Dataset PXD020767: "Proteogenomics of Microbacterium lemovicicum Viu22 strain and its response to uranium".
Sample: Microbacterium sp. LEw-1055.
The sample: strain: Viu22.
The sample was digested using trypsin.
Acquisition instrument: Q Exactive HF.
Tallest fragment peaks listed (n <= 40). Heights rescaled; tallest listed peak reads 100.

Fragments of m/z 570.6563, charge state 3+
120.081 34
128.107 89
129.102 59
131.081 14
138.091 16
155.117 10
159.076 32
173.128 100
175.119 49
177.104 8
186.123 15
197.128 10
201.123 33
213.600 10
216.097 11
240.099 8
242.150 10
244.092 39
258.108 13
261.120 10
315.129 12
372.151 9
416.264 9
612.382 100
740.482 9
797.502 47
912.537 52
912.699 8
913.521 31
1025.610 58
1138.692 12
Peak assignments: 175.12: y1 +R, 416.26: y3 +LQ, 612.38: y5 +PV, 740.48: y6 +K, 797.50: y7 +G, 912.54: y8 +D, 1025.61: y9 +L, 1138.69: y10 +L, 201.12: b2 +VT, 173.13: a2, 131.08: internal-TG-CO, 159.08: internal-TG, 186.12: internal-GK, 197.13: internal-PV, 216.10: internal-TGG, 240.10: internal-EQ-H2O, 242.15: internal-QL, 244.09: internal-GGE, 258.11: internal-EQ, 315.13: internal-GEQ, 372.15: internal-GGEQ
What it could be:
  VTGGEQLLDGKPVLQR | 99%
Precursor mass error: -0.1 ppm | Intensity explained: 70% | Backbone bonds with an ion: 9 of 15 | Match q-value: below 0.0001 | Observed mass: 1708.947 Da